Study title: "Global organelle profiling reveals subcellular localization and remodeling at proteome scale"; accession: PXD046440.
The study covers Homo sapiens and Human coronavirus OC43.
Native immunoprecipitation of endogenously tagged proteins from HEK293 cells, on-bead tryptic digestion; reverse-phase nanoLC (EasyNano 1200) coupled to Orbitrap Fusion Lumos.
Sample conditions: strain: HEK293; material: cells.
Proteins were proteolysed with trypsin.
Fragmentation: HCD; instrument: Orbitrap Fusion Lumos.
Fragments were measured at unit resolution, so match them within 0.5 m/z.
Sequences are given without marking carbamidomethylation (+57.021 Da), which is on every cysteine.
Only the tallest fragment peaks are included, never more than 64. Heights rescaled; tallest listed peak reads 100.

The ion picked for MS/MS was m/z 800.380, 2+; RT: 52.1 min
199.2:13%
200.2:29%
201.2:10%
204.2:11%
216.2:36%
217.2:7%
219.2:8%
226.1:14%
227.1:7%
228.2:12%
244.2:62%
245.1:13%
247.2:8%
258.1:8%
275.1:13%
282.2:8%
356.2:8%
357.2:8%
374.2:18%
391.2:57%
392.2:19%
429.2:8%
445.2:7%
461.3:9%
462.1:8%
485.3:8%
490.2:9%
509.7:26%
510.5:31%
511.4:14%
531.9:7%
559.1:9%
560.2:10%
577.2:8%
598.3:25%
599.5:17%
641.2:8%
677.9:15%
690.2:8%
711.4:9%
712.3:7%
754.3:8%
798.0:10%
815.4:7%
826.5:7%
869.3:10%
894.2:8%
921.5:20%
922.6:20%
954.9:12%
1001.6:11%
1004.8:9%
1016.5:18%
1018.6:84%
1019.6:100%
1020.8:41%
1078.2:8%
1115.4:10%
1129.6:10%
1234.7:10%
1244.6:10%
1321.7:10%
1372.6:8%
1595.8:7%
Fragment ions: 1018.6 is a9 | 200.2 is a2 | 1016.5 is y8 | 677.9 is y11-H2O++ | 228.2 is b2 | 1244.6 is y10 | 1115.4 is y9 | 869.3 is y7 | 754.3 is y6 | 641.2 is y5 | 356.2 is b3 | 1372.6 is y11 | 485.3 is b4 | 258.1 is y2-H2O
Plausible peptides:
1) NIQEVFDLSDYEK - 90%
Molecular formula: C71H106N16O26
Calculated monoisotopic mass: 1598.7464 Da
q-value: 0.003
Source protein: Pleckstrin homology domain-containing family O member 1 (PLEKHO1, Q53GL0)
Residues: 65-77
Taxon: Homo sapiens
Neutral mass: 1598.745 Da